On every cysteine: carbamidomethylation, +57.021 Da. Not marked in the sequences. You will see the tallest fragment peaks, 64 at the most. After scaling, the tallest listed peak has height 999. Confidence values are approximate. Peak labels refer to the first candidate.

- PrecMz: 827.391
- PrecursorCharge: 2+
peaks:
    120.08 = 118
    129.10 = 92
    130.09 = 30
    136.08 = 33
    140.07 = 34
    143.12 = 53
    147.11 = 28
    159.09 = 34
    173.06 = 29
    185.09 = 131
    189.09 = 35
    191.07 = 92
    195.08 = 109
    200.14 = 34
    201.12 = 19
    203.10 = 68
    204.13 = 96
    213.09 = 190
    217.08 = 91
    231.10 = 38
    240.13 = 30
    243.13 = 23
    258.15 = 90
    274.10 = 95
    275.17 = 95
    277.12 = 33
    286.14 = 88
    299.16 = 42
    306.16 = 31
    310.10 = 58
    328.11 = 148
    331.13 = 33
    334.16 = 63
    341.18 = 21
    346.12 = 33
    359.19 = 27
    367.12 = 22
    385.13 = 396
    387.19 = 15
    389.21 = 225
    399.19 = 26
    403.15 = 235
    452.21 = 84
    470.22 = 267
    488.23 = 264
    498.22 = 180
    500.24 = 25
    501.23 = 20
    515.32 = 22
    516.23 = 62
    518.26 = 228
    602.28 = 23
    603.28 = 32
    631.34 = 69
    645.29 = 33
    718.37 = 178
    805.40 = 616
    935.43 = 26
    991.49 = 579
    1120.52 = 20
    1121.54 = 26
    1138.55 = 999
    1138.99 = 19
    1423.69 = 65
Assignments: 147.11: y1 +K, 204.13: y2 +G, 275.17: y3 +A, 389.21: y4 +N, 518.26: y5 +E, 631.34: y6 +I, 718.37: y7 +S, 805.40: y8 +S, 991.49: y9 +W, 1138.55: y10 +F, 1423.69: y13 +DGI, 231.10: b2 +ET, 346.12: b3 +D, 403.15: b4 +G, 516.23: b5 +I, 129.10: y1-H2O, 130.09: y1-NH3, 258.15: y3-NH3, 500.24: y5-H2O, 501.23: y5-NH3, 213.09: b2-H2O, 328.11: b3-H2O, 385.13: b4-H2O, 498.22: b5-H2O, 645.29: b6-H2O, 203.10: a2, 488.23: a5, 173.06: int. DG, 189.09: int. TD-CO, 201.12: int. SI, 217.08: int. TD, 243.13: int. IE, 274.10: int. TDG, 286.14: int. DGI, 306.16: int. FW-CO, 334.16: int. FW, 387.19: int. TDGI, 120.08: Imm-F, 159.09: Imm-W
Assignment: ETDGIFWSSIENAGK
Confidence in the match: 99%
Formula: C73H108N18O26
Calculated mass: 1652.7682 Da
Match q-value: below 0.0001
From protein: Putative isocitrate/isopropylmalate dehydrogenase (icd, A0A060HKT0)
Residues: 179-193
Residues whose order the peaks leave open: E1-T2

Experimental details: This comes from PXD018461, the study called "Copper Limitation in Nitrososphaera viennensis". Sampled organism(s): Nitrososphaera viennensis EN76. Proteolysis: trypsin. Spectra were acquired on Q Exactive Plus. These are deconvoluted peaks, so an ion of higher charge, the precursor included, can appear at its 1+ m/z.